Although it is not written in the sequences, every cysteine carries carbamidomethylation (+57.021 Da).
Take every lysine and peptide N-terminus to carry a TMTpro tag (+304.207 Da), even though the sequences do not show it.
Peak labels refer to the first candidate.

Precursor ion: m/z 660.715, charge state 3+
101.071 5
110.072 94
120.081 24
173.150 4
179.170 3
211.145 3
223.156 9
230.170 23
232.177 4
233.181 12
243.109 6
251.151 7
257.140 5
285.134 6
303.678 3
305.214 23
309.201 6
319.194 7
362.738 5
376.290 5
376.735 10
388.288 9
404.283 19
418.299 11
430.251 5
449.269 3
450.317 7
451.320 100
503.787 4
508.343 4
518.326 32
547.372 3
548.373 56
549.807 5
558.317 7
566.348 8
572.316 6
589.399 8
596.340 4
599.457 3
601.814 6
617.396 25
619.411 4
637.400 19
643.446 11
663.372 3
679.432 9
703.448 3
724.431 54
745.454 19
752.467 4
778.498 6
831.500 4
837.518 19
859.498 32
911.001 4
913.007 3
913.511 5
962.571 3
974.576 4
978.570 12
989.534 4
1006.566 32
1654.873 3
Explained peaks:
| m/z | ion |
|---|---|
| 101.071 | Imm-Q |
| 110.072 | Imm-H |
| 120.081 | Imm-F |
| 223.156 | int(HI-CO) |
| 243.109 | int(QN) |
| 251.151 | int(HI) |
| 257.140 | int(FH-CO) |
| 285.134 | int(FH) |
| 305.214 | intact tag |
| 376.290 | a1 |
| 404.283 | b1 |
| 451.320 | y1 |
| 518.326 | b2 |
| 572.316 | b7^2 |
| 589.399 | a3 |
| 617.396 | b3 |
| 637.400 | y2 |
| 663.372 | b9-H2O^2 |
| 724.431 | y3 |
| 745.454 | b4 |
| 831.500 | a5 |
| 837.518 | y4 |
| 859.498 | b5 |
| 974.576 | y5 |
| 978.570 | a6 |
| 989.534 | b6-NH3 |
| 1006.566 | b6 |
Peptide call: VNVQNFHISWK [very high]
PTMs: only the fixed ones; Cleavages seen: 10 of 10; Protein match: Alpha-actinin-4 (ACTN4, O43707); Organism: Homo sapiens; Specificity: one end was not made by the enzyme; Order not fixed by the main ion series: none

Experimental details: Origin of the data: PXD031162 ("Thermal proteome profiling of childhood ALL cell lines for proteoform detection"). Source organism: Homo sapiens. Conditions of this sample: material: cells; health: childhood B cell precursor acute lymphoblastic leukemia; extract: soluble protein after heat treatment; fraction: 56. The proteins were cleaved with trypsin. Setup: Q Exactive HF, HCD.